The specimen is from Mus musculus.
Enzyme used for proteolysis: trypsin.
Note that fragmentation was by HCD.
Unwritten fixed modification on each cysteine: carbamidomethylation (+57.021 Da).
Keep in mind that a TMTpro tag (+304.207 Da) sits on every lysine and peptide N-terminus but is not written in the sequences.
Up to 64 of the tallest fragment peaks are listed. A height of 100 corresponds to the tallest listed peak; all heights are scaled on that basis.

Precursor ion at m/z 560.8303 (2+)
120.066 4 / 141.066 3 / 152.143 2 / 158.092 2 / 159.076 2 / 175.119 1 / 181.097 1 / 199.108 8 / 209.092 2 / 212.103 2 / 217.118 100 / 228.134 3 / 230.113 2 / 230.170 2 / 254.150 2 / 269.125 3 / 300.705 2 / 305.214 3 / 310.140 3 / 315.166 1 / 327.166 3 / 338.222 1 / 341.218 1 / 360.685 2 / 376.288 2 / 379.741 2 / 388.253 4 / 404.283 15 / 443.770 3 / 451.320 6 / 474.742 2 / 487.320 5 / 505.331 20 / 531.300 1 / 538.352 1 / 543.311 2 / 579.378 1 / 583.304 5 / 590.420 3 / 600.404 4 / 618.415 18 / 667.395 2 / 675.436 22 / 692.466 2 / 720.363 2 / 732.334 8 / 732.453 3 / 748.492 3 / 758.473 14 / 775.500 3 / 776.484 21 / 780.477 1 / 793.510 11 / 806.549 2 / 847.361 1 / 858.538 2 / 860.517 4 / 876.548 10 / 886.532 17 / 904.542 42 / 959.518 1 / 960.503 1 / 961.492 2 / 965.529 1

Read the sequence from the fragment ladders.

The neutral mass of the precursor (m/z 560.8303, 2+) is 1119.646 Da.

Starting from a proton (1.007), the b series reads from the N-terminus:
b1 404.283: +403.276 = V with the terminal +304.21
b2 505.331: +101.048 = T
b3 618.415: +113.084 = L/I
b4 675.436: +57.021 = G
b5 776.484: +101.048 = T
b6 904.542: +128.058 = Q
Remaining mass between the last b ion and MH+ - H2O: 198.10 = maybe P + T; order not shown

These singly charged ions give only part of the sequence: VTLGTQ[198.10 Da]. L stands for leucine or isoleucine, which have the same mass.

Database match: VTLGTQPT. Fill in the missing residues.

PT weighs 198.100, for the gap of 198.10.
Its calculated mass is 1119.646 Da, and the precursor gives 1119.646.

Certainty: firm
Fragment matches:
- y2, 217.118
- b6, 904.542
- b4, 675.436
- b5, 776.484
- b2, 505.331
- b3, 618.415
- b6-H2O, 886.532
- b1, 404.283
- b5-H2O, 758.473
- a6, 876.548
- y2-H2O, 199.108
- b2-H2O, 487.320
- y1, 120.066
- b3-H2O, 600.404
- y3-H2O, 327.166
- a3, 590.420
- a5, 748.492
- tag ion, 305.214
- int(GT-H2O), 141.066
- a1, 376.288
- int(TQ), 230.113
- int(TQ-H2O), 212.103
- int(GT), 159.076